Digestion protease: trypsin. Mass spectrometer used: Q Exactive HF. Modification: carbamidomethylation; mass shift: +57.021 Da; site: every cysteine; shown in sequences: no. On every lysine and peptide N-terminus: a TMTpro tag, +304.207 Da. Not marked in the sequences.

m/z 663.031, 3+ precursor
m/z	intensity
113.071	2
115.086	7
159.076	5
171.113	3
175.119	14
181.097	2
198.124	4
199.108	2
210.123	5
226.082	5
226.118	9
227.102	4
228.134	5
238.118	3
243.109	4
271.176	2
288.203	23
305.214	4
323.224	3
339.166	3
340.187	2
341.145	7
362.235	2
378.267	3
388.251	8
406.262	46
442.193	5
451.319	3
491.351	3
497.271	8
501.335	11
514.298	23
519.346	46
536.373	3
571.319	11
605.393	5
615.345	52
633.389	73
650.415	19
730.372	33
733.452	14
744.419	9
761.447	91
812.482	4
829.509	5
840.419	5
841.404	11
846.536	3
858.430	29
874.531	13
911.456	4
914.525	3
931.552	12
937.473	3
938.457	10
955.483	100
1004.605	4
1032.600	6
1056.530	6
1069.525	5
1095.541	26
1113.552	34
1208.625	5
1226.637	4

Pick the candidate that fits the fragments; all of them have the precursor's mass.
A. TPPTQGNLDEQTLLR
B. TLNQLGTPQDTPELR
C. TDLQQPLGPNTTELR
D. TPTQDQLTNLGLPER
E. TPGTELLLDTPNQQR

B; TLNQLGTPQDTPELR.

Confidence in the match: 99%
Matched peaks: {"159.076": "int. GT", "171.113": "int. LG", "175.119": "y1", "181.097": "int. TP-H2O", "198.124": "int. PQ-CO", "199.108": "int. TP", "226.118": "int. PQ", "227.102": "int. PE", "228.134": "int. LN", "243.109": "int. NQ", "271.176": "y2-NH3", "288.203": "y2", "305.214": "cleaved tag", "340.187": "int. PEL", "341.145": "int. PQD", "378.267": "a1", "406.262": "b1", "442.193": "int. TPQD", "491.351": "a2", "497.271": "y4-NH3", "501.335": "b2-H2O", "514.298": "y4", "519.346": "b2", "605.393": "a3", "615.345": "y5", "633.389": "b3", "730.372": "y6", "733.452": "a4", "744.419": "b4-NH3", "761.447": "b4", "840.419": "y7-H2O", "841.404": "y7-NH3", "846.536": "a5", "858.430": "y7", "874.531": "b5", "914.525": "b6-NH3", "931.552": "b6", "937.473": "y8-H2O", "938.457": "y8-NH3", "955.483": "y8", "1004.605": "a7", "1032.600": "b7", "1056.530": "y9", "1095.541": "y10-H2O", "1113.552": "y10", "1208.625": "y11-H2O", "1226.637": "y11"}